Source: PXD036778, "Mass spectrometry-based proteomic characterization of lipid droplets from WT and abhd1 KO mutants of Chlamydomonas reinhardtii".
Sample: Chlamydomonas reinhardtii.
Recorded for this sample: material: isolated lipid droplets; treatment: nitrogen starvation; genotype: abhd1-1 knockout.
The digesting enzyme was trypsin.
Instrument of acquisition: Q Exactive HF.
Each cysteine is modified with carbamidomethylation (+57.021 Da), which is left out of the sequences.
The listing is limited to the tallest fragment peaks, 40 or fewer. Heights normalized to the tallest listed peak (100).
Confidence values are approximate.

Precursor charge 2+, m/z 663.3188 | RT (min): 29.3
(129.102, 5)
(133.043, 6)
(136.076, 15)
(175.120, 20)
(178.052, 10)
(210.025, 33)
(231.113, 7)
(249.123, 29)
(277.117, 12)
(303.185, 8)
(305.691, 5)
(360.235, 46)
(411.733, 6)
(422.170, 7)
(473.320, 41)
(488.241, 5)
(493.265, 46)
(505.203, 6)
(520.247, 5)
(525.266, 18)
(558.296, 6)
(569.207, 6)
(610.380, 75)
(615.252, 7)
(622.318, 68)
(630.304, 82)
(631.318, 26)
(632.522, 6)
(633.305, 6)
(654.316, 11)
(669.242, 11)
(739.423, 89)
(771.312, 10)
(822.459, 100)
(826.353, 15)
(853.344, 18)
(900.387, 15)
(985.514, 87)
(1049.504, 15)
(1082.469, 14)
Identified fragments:
- immonium Y, 136.076
- y1, 175.120
- a2, 249.123
- b2, 277.117
- y5 2+, 305.691
- y3, 360.235
- b3-H2O, 422.170
- y4, 473.320
- y8-CH4SO 2+, 493.265
- y8 2+, 525.266
- b4-H2O, 569.207
- y5, 610.380
- precursor-CH4SO 2+, 631.318
- precursor-H2O 2+, 654.316
- y6, 739.423
- y7-CH4SO, 822.459
Top hit: EFYM(+15.99)EHIGKR, high, 99%
Modifications: oxidation on M4
Formula: C59H88N16O17S
Precursor error: -0.3 ppm
Intensity explained: 55%
Bond coverage: 6 of 9
Measured neutral mass: 1324.623 Da